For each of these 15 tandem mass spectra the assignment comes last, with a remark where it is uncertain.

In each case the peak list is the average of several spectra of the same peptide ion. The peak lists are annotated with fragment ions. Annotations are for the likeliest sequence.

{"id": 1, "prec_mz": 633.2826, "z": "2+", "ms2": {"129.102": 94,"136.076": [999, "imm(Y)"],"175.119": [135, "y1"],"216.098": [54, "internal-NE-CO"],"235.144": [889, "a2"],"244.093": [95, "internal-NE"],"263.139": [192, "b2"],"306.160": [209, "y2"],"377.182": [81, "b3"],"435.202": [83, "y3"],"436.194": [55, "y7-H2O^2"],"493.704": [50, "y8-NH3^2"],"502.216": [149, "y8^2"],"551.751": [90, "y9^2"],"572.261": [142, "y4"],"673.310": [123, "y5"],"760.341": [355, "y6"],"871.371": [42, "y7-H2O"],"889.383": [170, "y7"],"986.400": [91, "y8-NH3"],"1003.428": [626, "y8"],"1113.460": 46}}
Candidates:
1) YVNESTHEMR 99%

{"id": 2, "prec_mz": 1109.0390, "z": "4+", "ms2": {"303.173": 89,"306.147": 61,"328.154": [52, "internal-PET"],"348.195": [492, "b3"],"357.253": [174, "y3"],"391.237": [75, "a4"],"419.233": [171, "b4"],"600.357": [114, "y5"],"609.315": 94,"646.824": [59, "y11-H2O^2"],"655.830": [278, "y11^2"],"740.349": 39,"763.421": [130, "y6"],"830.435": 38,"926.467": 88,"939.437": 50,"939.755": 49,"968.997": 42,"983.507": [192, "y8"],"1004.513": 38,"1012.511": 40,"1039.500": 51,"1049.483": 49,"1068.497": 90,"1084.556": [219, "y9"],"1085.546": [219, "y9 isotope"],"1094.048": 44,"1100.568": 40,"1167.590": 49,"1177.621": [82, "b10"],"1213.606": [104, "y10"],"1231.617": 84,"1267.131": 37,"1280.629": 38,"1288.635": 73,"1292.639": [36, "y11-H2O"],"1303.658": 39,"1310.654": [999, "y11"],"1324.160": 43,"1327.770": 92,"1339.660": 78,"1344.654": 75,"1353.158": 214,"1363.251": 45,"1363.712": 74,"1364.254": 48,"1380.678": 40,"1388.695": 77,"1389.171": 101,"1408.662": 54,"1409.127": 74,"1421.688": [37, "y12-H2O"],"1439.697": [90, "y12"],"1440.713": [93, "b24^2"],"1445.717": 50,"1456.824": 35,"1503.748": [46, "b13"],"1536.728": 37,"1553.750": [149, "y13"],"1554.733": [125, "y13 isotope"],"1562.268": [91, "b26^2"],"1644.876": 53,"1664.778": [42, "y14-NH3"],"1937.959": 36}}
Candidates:
1) YAIAPAFTWRPNDKTNFTFLSYFQNEPETGYYGWLPK 90%

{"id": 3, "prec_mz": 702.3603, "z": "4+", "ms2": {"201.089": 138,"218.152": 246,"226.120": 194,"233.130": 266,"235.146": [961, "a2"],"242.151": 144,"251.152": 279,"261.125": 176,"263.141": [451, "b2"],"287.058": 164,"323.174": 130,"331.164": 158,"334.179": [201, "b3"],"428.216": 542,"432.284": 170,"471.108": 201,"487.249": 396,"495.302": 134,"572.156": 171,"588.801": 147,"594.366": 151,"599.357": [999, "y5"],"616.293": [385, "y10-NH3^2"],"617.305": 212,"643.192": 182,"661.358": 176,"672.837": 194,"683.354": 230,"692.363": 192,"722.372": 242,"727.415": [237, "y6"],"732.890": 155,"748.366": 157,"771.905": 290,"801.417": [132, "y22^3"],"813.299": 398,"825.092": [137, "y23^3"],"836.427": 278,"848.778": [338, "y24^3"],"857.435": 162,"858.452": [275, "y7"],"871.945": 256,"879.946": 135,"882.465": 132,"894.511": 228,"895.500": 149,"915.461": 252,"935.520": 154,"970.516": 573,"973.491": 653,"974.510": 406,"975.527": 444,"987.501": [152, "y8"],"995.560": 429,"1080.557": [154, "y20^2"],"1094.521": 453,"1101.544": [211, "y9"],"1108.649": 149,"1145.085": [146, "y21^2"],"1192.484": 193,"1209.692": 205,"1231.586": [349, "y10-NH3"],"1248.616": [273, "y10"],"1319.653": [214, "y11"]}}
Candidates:
1) VYAAIEAGDKAAAQKAFNEMQPIVDR 99%

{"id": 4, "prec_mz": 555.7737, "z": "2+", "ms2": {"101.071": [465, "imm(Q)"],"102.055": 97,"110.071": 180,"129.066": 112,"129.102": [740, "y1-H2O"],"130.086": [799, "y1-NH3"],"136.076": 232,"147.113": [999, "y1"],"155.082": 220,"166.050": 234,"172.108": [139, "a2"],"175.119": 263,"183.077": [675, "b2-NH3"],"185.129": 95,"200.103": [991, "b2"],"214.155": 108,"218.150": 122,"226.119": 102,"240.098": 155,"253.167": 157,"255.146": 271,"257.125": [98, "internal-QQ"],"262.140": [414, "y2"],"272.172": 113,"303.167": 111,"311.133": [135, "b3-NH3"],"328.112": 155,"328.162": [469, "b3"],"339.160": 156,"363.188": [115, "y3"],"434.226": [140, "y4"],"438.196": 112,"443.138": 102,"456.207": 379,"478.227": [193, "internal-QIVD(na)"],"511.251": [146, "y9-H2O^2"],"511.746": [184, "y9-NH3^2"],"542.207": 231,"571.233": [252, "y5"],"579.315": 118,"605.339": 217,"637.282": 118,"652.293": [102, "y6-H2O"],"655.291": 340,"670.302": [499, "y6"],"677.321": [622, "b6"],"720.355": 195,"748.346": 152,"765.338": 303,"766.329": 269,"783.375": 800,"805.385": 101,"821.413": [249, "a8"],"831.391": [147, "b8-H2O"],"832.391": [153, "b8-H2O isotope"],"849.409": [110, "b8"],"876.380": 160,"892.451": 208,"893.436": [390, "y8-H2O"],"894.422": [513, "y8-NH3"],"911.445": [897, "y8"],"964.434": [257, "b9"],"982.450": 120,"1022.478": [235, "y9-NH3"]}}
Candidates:
1) AQQIVDATDK + a sodium ion in place of a proton (+21.982 Da) (site open) 99%

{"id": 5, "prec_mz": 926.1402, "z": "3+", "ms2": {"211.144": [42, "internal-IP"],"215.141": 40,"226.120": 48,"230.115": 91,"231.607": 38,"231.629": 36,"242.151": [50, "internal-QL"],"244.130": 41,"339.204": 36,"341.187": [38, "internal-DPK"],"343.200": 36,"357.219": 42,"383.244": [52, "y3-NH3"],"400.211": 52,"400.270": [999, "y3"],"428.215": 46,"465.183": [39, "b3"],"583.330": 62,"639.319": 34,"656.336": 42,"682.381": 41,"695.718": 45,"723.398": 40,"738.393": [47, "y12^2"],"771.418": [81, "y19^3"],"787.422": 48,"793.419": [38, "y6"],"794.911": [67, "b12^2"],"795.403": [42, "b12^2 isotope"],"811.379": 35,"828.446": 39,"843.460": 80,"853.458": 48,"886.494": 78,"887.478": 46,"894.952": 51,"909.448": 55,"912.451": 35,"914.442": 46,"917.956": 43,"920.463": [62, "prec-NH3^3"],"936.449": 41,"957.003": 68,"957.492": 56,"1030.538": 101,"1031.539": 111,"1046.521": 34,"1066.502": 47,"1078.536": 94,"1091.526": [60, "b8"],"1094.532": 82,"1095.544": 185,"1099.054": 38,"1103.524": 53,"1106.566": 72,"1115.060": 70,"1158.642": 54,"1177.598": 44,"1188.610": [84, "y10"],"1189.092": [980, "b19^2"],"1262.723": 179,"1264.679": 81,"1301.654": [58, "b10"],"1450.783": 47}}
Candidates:
1) YWDVELREIPMRPGQLFMDPKR 90%

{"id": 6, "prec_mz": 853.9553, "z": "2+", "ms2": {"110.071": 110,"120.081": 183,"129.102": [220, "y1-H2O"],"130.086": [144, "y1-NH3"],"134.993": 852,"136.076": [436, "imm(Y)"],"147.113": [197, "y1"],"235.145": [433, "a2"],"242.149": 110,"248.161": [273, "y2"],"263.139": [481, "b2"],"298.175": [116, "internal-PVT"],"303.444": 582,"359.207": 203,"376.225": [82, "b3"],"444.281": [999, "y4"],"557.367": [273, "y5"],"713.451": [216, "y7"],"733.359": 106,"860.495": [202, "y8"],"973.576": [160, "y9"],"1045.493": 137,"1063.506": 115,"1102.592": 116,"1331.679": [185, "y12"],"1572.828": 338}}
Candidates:
1) VYLNDELM(ox)GVLPVTK 99%

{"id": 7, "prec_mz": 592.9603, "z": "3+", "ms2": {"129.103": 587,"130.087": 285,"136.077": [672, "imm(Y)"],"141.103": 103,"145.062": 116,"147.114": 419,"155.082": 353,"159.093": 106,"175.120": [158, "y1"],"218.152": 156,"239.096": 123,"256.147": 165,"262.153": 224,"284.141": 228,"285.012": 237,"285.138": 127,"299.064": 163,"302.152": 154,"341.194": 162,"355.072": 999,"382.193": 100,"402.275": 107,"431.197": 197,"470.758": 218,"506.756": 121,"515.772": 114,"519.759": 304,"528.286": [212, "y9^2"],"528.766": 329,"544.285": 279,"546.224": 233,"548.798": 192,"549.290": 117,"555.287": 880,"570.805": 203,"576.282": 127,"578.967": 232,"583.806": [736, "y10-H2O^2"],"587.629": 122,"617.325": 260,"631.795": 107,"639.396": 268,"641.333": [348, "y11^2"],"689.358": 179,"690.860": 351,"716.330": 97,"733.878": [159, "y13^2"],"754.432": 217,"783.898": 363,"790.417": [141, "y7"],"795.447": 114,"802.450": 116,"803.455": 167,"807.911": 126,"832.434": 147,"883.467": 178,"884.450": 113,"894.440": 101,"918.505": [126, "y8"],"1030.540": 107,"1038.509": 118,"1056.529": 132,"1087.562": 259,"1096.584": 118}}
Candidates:
1) YFNAPEHKEEGATKR 90%

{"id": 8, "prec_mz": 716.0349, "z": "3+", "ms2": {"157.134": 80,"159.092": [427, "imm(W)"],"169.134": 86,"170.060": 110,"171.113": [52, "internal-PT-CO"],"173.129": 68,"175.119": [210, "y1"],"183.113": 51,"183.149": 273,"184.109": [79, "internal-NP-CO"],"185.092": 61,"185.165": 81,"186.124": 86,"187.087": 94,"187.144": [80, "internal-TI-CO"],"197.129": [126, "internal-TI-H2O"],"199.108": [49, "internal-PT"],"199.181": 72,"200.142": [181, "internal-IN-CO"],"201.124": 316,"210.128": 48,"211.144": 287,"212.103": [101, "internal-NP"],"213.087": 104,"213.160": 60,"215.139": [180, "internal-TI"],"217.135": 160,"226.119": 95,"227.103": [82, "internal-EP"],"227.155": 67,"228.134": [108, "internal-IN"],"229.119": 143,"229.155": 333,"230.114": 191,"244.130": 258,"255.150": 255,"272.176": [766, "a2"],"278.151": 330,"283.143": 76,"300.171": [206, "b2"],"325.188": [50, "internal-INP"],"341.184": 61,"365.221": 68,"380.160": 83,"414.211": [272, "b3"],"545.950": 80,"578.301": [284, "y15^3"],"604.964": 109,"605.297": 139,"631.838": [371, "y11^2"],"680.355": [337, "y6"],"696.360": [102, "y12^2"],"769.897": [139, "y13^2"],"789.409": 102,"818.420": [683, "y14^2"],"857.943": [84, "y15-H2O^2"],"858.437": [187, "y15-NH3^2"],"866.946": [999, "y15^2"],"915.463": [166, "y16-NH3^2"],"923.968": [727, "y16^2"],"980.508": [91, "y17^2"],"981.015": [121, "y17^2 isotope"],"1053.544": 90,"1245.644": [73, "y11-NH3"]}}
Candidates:
1) WINPPFEPTIRDGMLFGR 99%

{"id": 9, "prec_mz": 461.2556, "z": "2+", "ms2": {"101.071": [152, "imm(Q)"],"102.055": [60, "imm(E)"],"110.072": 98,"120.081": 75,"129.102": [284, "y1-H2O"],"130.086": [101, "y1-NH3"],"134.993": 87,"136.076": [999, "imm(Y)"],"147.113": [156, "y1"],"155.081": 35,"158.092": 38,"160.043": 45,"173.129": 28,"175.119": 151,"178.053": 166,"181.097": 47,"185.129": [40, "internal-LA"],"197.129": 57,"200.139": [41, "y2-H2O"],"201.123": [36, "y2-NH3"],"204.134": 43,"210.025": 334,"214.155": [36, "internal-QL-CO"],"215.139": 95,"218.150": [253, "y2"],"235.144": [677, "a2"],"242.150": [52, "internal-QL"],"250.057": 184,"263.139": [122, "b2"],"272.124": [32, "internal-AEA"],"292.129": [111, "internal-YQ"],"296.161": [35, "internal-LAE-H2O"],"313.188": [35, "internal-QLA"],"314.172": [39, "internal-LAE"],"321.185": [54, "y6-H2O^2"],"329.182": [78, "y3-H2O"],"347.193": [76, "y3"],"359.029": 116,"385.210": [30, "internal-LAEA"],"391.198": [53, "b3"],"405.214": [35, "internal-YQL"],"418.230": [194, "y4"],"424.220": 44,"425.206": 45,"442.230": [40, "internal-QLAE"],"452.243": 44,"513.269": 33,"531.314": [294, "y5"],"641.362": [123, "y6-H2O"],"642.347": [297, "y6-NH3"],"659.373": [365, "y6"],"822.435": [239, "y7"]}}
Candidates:
1) VYQLAEAK 99%

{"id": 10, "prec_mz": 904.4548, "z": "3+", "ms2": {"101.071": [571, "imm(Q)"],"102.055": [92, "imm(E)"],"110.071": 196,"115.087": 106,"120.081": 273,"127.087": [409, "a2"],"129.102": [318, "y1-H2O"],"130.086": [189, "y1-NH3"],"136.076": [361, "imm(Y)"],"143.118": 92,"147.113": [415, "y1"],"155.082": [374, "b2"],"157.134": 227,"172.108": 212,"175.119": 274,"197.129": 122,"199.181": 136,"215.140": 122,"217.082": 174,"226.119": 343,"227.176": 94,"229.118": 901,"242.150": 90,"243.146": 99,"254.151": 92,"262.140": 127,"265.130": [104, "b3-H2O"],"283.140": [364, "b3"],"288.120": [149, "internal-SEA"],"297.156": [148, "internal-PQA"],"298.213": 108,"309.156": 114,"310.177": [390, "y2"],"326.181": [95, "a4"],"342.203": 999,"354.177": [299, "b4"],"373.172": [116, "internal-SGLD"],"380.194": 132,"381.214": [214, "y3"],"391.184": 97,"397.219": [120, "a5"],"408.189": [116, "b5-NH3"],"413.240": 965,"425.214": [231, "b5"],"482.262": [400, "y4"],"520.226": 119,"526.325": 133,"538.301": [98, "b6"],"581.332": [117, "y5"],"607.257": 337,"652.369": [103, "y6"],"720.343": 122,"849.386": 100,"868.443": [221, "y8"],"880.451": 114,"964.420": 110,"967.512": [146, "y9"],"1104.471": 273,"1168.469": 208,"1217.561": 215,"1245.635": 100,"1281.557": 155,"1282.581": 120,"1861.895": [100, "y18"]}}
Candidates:
1) GPQAALAQISGLDANSEVVSEAVTAYK plus a sodium ion in place of a proton (+21.982 Da), site not determined 99%

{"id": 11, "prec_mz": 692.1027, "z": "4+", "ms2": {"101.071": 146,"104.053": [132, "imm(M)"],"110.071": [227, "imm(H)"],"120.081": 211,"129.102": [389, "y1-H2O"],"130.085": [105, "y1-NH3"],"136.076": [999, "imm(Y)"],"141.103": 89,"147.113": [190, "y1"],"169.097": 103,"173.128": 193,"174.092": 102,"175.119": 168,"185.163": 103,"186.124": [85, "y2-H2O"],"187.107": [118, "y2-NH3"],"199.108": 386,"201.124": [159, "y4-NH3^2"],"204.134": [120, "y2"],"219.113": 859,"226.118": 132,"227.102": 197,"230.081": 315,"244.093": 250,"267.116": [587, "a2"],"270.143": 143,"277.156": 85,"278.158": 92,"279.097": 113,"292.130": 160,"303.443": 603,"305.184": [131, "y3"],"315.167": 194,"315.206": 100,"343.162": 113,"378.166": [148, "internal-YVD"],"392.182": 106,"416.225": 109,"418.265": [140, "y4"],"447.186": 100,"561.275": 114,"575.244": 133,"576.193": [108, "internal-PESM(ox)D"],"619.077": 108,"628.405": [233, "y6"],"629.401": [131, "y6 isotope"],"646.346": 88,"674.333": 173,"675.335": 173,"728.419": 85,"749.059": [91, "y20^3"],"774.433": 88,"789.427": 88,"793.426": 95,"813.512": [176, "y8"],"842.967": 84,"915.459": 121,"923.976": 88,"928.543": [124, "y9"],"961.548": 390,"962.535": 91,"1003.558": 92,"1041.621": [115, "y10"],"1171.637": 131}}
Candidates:
1) YMPESM(ox)DIVHYVDKLDGKPLLTGK 65%
2) YM(ox)PESMDIVHYVDKLDGKPLLTGK 25%

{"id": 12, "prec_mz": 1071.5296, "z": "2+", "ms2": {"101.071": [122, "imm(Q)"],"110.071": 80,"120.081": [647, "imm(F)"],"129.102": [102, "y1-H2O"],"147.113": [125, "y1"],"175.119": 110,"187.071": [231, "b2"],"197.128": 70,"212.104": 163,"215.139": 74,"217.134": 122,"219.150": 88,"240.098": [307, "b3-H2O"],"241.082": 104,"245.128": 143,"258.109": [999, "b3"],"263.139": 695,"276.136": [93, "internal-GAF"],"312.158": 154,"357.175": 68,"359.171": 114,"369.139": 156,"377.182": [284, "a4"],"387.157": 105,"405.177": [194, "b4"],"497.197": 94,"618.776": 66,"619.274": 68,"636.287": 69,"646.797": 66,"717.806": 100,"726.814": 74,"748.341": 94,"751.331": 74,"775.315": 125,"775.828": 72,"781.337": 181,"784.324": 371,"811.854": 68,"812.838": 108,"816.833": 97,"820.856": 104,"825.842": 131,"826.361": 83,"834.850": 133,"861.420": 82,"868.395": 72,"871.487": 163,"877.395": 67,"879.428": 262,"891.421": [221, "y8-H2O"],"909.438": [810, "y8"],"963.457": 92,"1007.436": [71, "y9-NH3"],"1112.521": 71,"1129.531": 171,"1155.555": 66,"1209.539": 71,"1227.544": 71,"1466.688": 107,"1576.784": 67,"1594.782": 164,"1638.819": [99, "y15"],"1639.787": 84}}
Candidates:
1) EGAFVPFVTLGDPGIEQSLK with a potassium ion in place of a proton (+37.956 Da); the site is not settled 90%

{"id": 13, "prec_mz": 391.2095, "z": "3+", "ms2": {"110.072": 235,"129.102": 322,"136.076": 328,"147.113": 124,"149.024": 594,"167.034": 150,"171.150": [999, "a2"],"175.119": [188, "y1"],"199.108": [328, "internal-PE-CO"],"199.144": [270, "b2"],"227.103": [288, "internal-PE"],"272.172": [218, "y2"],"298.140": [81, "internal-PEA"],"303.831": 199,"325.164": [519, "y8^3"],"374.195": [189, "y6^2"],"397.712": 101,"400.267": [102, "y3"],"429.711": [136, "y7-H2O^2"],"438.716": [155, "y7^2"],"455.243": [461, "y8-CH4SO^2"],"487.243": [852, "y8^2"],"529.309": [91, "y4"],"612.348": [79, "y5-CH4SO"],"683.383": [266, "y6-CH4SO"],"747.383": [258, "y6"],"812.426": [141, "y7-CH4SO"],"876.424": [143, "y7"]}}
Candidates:
1) VVPEAM(ox)EKPR 99%

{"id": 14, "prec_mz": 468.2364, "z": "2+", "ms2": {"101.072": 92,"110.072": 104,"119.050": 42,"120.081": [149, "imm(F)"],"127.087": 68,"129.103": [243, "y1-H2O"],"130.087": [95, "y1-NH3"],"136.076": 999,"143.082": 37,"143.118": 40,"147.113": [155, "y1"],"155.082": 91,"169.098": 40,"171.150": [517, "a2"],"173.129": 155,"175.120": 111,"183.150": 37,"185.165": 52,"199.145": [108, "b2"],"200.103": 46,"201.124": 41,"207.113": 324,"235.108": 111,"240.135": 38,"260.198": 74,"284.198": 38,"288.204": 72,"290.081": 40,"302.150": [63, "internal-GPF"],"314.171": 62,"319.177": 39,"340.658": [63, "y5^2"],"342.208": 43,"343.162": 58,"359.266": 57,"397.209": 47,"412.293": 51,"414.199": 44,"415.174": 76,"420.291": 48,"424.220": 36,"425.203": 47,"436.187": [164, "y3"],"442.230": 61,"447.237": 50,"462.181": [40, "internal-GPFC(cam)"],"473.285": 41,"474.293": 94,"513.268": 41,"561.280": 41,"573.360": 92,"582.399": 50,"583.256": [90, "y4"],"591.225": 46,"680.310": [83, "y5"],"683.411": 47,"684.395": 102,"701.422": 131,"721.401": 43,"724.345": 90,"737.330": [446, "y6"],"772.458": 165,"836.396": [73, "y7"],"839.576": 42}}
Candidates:
1) VVGPFC(cam)EK 99%

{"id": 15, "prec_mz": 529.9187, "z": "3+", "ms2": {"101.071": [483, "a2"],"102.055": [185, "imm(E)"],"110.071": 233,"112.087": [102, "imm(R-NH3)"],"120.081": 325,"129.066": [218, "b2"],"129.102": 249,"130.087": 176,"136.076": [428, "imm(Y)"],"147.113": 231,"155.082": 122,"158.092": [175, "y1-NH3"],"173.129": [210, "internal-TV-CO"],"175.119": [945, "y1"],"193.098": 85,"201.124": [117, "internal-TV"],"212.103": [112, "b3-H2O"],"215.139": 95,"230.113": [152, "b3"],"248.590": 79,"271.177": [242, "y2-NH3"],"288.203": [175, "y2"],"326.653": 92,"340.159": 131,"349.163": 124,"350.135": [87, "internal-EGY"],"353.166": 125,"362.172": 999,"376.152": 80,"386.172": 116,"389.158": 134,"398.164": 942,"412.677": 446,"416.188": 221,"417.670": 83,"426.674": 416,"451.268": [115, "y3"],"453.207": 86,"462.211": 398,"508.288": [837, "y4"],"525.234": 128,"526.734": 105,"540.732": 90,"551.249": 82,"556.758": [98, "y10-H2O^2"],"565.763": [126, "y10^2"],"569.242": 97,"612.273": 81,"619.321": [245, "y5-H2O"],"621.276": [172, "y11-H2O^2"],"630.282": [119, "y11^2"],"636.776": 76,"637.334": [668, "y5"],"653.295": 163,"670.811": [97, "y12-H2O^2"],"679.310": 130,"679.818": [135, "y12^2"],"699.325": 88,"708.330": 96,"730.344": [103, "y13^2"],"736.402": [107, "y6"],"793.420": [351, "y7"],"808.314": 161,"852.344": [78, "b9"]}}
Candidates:
1) GATVELADGVEGYLR, carrying a potassium ion in place of a proton (+37.956 Da) at an undetermined site 99%

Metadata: Biological source: Escherichia coli. Fragmentation was carried out by HCD.